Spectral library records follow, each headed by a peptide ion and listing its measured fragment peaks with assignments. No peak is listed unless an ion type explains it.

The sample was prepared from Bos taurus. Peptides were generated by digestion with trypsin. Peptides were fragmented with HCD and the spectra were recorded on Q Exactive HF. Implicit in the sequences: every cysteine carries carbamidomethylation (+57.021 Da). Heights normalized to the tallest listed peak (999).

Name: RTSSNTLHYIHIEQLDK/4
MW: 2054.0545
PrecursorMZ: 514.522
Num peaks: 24
147.1129 999 y1
262.1403 476 y2
371.1963 157 IEQ internal
375.2266 262 y3
414.2142 386 b4-H2O
432.2224 339 b4
441.7360 156 y7++
449.2346 262 b8++
503.2850 188 y4
530.7659 363 b9++
546.2668 788 b5
587.3076 240 b10++
614.3182 346 y5-H2O
629.3024 306 b6-H2O
632.3259 563 y5
647.3110 892 b6
648.3298 402 y10++
655.8248 214 b11++
745.4102 219 y6
760.4028 170 b7
882.4633 320 y7
995.5378 157 y8
1158.6134 214 y9
1173.5990 260 b10
Estimated confidence: 99%

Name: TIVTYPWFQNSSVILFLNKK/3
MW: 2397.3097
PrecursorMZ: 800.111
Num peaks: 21
147.1127 92 y1
159.0921 109 W immonium
187.1442 999 a2
197.1293 71 b2-H2O
215.1391 631 b2
275.2077 39 y2
314.2076 90 b3
389.2497 89 y3
397.2457 106 b4-H2O
415.2542 55 b4
431.2060 56 PWF internal
502.3360 56 y4
559.2656 47 PWFQ internal
649.4049 94 y5
762.4849 107 y6
769.4470 37 y13++
911.0092 276 y15++
992.5334 89 y16++
1262.7386 65 y11
1390.7845 81 y12
1537.8588 79 y13
Estimated confidence: 99%

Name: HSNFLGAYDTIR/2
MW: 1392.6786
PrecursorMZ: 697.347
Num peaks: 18
175.1188 365 y1
197.1023 97 a2
225.0982 999 b2
321.1280 136 b3-H2O
339.1388 150 b3
389.2502 410 y3
458.2126 158 a4
486.2072 138 b4
599.2922 235 b5
667.3351 125 y5
688.3376 363 parent-H2O++
738.3820 124 y6
795.3965 704 y7
908.4921 417 y8
987.4407 112 b9-H2O
1055.5485 247 y9
1169.5931 697 y10
1256.6162 605 y11
Estimated confidence: 99%